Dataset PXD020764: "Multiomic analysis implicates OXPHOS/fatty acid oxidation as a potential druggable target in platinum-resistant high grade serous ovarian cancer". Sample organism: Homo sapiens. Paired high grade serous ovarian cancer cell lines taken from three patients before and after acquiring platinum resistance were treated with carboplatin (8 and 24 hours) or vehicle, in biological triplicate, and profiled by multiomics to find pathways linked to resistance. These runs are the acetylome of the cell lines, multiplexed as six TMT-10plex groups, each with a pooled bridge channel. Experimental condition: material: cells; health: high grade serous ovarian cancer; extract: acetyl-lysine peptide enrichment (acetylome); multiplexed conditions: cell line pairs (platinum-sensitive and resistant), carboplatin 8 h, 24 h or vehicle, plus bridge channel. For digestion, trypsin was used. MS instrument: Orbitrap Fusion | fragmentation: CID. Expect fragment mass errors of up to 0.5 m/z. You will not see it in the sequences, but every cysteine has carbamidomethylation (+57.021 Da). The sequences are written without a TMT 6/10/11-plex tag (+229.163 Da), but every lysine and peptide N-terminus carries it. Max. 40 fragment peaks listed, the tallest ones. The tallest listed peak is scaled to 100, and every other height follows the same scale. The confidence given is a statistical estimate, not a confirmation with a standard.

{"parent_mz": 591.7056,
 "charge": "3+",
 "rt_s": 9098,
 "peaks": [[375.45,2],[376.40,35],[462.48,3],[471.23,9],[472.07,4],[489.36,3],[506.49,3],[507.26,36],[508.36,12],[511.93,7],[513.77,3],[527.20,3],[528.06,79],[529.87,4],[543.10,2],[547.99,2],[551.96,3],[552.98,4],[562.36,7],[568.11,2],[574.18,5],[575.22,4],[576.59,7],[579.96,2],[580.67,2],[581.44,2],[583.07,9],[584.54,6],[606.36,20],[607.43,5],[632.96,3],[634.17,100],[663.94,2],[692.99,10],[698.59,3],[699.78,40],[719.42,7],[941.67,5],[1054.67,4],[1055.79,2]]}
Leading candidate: ELIINEILVMK
Reliability: secure, 99%
PTMs: only the fixed ones; Matched intensity: 79%; Backbone bonds with an ion: 6 of 10; Protein's organism: Homo sapiens
Peak assignments: 634.17 = b9++, 528.06 = b7++, 699.78 = b10++, 507.26 = y2, 376.40 = y1, 606.36 = y3, 508.36 = y2 isotope, 471.23 = b6++, 719.42 = y4, 584.54 = b8++, 941.67 = b6, 607.43 = y3 isotope, 1054.67 = b7, 489.36 = y2-H2O, 698.59 = b4, 1055.79 = b7 isotope